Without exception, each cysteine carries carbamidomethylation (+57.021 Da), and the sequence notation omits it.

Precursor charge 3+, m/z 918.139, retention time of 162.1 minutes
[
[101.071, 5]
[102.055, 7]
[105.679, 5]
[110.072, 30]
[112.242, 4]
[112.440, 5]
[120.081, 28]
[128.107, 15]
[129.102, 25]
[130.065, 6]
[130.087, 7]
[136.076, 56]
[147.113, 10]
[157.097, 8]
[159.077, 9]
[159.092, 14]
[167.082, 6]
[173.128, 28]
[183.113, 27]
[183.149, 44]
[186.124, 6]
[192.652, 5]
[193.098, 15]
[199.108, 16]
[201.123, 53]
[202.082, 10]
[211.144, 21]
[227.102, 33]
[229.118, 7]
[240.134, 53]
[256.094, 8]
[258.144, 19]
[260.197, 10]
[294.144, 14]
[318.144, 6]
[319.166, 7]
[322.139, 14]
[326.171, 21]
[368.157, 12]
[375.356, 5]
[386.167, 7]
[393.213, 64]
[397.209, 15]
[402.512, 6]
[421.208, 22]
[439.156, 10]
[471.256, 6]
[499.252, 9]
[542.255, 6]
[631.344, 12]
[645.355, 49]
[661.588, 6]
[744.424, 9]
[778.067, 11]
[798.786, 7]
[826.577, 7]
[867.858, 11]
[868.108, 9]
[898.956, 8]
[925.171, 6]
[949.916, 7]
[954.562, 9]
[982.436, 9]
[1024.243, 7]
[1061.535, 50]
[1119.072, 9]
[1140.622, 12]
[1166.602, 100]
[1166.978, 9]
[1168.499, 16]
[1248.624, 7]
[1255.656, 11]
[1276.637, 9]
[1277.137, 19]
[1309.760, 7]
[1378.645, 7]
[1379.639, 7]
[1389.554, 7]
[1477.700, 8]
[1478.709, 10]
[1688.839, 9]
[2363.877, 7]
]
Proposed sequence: VTGYPIPEVAWFHN(+0.98)GEPIVPSSNIK
Probability: 0.98
Alternative assignments: none
PTMs: deamidation on N14
Elemental formula: C129H190N30O37
Intensity explained: 75%
Backbone bonds with an ion: 12 of 24
Order not fixed by the main ion series: V1-T2, P5-I6, P7-V9, A10-H13, G15-E16, P17-I18, P20-N23
Assignments:
immonium E: 102.055
immonium H: 110.072
immonium F: 120.081
y1-H2O: 129.102
y1-NH3: 130.087
immonium Y: 136.076
y1: 147.113
int. TG: 159.077
immonium W: 159.092
a2: 173.128
b2-H2O: 183.113
int. PI-CO: 183.149
int. PE-CO: 199.108
b2: 201.123
int. SN: 202.082
int. PI: 211.144
int. PE: 227.102
int. EV: 229.118
b3-H2O: 240.134
b3: 258.144
y2: 260.197
int. GYP: 318.144
int. TGY: 322.139
int. PEV: 326.171
int. PSSN: 386.167
a4: 393.213
int. PEVA: 397.209
b4: 421.208
int. HN(+0.98)GE: 439.156
int. PSSNI: 499.252
b6: 631.344
y6: 645.355
y7: 744.424
y16(2+): 898.956
y9: 954.562
y19(2+): 1061.535
y11: 1140.622
y21(2+): 1166.602
y12: 1255.656
y23(2+): 1276.637
y23(2+)+i: 1277.137

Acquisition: Source species: Brugia malayi. Conditions of this sample: material: whole worms; time: adult male; treatment: PNGase F deglycosylation in 18O water; extract: total tryptic peptides (no enrichment). The peptides come from proteins digested with trypsin. The spectra were recorded on Q Exactive.